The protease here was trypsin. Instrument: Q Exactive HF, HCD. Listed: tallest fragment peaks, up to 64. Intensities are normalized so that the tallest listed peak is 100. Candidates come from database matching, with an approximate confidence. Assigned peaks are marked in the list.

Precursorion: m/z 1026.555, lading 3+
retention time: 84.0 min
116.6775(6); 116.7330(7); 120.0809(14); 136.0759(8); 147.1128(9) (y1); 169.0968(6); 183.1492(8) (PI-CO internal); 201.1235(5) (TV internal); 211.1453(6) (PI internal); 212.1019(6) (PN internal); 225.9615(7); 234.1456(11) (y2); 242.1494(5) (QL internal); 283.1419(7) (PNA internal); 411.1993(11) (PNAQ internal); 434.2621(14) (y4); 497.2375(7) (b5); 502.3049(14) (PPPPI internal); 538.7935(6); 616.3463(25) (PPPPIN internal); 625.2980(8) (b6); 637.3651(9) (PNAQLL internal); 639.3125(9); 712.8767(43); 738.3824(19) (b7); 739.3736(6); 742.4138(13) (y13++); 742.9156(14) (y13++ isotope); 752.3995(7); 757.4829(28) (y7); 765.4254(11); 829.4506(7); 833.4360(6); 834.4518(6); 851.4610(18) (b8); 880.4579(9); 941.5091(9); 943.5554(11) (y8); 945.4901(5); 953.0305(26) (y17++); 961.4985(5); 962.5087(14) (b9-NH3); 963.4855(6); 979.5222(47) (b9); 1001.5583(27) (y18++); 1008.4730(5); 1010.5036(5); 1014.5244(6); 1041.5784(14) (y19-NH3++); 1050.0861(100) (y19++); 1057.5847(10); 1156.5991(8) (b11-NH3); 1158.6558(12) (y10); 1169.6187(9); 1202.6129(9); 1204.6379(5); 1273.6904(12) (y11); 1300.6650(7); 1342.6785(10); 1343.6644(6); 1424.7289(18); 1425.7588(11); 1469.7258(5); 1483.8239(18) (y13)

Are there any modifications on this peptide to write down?
No, none to report.

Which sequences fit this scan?
#1 VDPNAQLLQPPPPINPLDTNWPLLTVSK 90%

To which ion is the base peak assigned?
The ion y19++ gives the peak at m/z 1050.0861; it corresponds to the last 19 residues (PPPPINPLDTNWPLLTVSK), charge 2+.

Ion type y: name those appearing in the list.
y1, y2, y4, y7, y8, y10, y11, y13, y17, y18 and y19.

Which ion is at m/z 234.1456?
mz=234.1456; ion=y2; description=the last 2 residues (SK), charge 1+

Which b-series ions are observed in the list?
b5, b6, b7, b8 and b9.